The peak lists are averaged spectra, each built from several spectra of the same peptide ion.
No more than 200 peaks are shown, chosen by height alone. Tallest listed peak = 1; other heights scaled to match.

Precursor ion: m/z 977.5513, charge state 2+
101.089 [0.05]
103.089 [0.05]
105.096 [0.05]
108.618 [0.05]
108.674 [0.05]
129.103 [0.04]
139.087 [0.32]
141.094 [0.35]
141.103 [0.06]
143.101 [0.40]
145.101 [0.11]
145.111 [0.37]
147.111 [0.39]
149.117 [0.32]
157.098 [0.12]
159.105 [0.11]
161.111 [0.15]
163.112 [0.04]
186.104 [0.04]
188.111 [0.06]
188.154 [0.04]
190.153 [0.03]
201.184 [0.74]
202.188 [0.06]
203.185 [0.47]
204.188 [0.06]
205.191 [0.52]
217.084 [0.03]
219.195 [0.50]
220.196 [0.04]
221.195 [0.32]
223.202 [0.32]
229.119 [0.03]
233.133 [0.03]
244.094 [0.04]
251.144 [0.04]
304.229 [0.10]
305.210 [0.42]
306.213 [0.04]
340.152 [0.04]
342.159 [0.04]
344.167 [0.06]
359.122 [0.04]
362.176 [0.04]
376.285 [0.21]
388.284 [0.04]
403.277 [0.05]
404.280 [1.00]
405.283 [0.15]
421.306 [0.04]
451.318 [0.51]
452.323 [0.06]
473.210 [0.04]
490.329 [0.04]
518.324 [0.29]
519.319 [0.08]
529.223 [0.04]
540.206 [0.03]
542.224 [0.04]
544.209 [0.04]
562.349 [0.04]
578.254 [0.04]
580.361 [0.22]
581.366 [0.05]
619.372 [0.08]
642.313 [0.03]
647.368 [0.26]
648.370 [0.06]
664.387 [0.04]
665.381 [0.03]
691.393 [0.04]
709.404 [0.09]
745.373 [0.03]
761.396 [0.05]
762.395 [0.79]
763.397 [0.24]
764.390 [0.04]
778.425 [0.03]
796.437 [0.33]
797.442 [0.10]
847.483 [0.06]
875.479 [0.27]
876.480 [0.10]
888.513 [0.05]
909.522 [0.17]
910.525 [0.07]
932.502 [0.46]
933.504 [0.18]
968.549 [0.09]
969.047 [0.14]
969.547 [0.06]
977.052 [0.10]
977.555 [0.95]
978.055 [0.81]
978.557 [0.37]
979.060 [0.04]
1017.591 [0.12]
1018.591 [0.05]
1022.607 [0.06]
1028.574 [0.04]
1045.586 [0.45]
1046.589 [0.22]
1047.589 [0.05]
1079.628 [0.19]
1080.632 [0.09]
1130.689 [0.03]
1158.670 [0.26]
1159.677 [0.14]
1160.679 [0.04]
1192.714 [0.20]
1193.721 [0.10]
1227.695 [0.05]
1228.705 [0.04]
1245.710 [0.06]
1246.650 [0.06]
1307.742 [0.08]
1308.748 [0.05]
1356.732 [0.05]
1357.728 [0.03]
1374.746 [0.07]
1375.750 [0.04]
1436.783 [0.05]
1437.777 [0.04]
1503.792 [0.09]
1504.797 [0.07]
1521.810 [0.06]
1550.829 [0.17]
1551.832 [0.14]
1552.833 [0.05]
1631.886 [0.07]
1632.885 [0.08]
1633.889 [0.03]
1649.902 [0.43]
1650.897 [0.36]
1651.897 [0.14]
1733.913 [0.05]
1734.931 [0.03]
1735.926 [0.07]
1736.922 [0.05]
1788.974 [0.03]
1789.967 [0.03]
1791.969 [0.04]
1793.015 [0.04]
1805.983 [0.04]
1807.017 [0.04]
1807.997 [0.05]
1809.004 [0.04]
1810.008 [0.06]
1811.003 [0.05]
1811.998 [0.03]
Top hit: (itraq8)-VNEDLGLLSEEK(itraq8)
Assignment confidence: very strong, 99%
Share of listed intensity explained: 57%
Bonds covered: 11 of 11
Protein: Fumarate hydratase class II (fumC, P05042)
Location: 58-69
Taxon: Escherichia coli
Order taken from the database: none
Ion assignments:
int SE 217.084
int DL 229.119
int NE 244.094
whole tag 305.210
whole tag 13C 306.213
int NED 359.122
a1 376.285
b1 404.280
b1 13C 405.283
y1 451.318
y1 13C 452.323
a2 490.329
b2 518.324
b2 13C 519.319
y2-H2O 562.349
y2 580.361
y2 13C 581.366
a3 619.372
b3 647.368
b3 13C 648.370
y3-H2O 691.393
y3 709.404
b4-NH3 745.373
b4 762.395
b4 13C 763.397
b4 13C2 764.390
y4-H2O 778.425
y4 796.437
y4 13C 797.442
a5 847.483
b5 875.479
b5 13C 876.480
y5 909.522
y5 13C 910.525
b6 932.502
b6 13C 933.504
p-H2O^2 968.549
p-NH3^2 969.047
p-NH3^2 13C 969.547
p^2 977.555
p^2 13C 978.055
p^2 13C2 978.557
p^2 13C3 979.060
a7 1017.591
a7 13C 1018.591
y6 1022.607
b7 1045.586
b7 13C 1046.589
b7 13C2 1047.589
y7 1079.628
y7 13C 1080.632
a8 1130.689
b8 1158.670
b8 13C 1159.677
b8 13C2 1160.679
y8 1192.714
y8 13C 1193.721
b9-H2O 1227.695
b9-H2O 13C 1228.705
b9 1245.710
y9 1307.742
y9 13C 1308.748
b10-H2O 1356.732
b10-H2O 13C 1357.728
b10 1374.746
b10 13C 1375.750
y10 1436.783
y10 13C 1437.777
b11 1503.792
b11 13C 1504.797
y11 1550.829
y11 13C 1551.832
y11 13C2 1552.833

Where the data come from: Sample source (organism): Escherichia coli. Fragment ions were generated by HCD.